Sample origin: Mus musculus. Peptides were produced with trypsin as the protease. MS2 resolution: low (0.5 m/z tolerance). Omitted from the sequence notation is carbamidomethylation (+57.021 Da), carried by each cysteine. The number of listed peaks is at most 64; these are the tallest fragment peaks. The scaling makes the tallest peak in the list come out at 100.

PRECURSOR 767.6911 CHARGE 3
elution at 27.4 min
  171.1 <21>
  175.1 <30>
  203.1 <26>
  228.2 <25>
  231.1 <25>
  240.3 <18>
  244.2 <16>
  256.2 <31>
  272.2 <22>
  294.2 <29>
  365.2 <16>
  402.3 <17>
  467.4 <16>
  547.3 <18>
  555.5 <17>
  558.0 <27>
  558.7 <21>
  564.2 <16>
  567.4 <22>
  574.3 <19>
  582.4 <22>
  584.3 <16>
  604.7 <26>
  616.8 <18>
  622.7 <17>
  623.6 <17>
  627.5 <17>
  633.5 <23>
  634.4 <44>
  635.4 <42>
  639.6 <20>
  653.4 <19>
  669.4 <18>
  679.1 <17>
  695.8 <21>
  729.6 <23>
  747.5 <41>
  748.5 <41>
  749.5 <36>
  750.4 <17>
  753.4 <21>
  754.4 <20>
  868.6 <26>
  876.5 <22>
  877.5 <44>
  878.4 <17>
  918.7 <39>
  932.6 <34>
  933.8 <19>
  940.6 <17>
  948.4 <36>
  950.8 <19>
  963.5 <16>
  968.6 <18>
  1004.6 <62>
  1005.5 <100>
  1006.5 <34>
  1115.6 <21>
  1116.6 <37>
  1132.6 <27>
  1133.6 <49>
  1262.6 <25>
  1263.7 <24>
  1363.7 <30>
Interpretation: SSVQPACDSAAGTHPVGNTVAM(ox)K (90%)
Elemental formula: C93H153N29O35S2
Theoretical neutral mass: 2300.0525 Da
Precursor mass error: -0.5 ppm
Share of listed intensity explained: 20%
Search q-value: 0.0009
Precursor neutral mass: 2300.051 Da
Residues whose order the peaks leave open: V3-Q4, P5-T13, P15-V20, M22-K23
Fragment matches: b2 (175.1), b3-18 (256.2), y2 (294.2), y3 (365.2), b4 (402.3), y5-18 (547.3), b13^2 (616.8), y19^3 (634.4), y9 (932.6), y9 M+1 (933.8), y19^2 (950.8), b21^2 (1004.6)